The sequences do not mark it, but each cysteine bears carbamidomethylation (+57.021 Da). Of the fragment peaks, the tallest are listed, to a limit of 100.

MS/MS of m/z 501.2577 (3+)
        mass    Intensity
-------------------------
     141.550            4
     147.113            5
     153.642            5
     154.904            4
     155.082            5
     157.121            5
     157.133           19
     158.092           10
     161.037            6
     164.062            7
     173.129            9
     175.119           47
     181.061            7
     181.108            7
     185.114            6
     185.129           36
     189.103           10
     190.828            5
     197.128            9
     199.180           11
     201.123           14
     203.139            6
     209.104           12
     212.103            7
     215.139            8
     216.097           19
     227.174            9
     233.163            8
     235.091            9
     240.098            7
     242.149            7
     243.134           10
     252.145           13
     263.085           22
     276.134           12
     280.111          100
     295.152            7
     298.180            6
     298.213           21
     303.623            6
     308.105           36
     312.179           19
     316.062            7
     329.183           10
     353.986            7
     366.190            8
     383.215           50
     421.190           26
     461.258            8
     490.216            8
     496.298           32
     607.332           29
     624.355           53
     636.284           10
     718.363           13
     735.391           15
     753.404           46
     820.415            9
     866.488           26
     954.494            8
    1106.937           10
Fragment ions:
175.119 → y1 +R
312.179 → y2 +H
383.215 → y3 +A
496.298 → y4 +L
624.355 → y5 +Q
753.404 → y6 +E
866.488 → y7 +L
308.105 → b2 +CF
421.190 → b3 +L
636.284 → b5 +SQ
158.092 → y1-NH3
295.152 → y2-NH3
366.190 → y3-NH3
607.332 → y5-NH3
735.391 → y6-H2O
490.216 → b4-H2O
280.111 → a2
157.133 → internal LA-CO
173.129 → internal LS-CO
181.108 → internal AH-CO
185.129 → internal LA
201.123 → internal LS
209.104 → internal AH
215.139 → internal LE-CO
216.097 → internal SQ
242.149 → internal QL
243.134 → internal LE
329.183 → internal LSQ
Rank 1: CFLSQLEQLAHR [confident]
Calculated mass: 1500.7507 Da
Intensity explained: 71%
Bonds covered: 9 of 11
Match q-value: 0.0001
Organism: Madurella mycetomatis
Precursor neutral mass: 1500.751 Da

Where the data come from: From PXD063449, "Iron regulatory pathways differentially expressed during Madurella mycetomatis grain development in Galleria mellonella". Species of origin: Madurella mycetomatis. Sample details: strain: MM55; material: mycelia; treatment: iron limitation; time: 7 days; medium: iron-deplete yeast nitrogen base with glucose and glutamine, pH 6.5; extract: SDS lysate, FASP tryptic digest. The protease used was trypsin. Spectra from Q Exactive, fragmentation method HCD.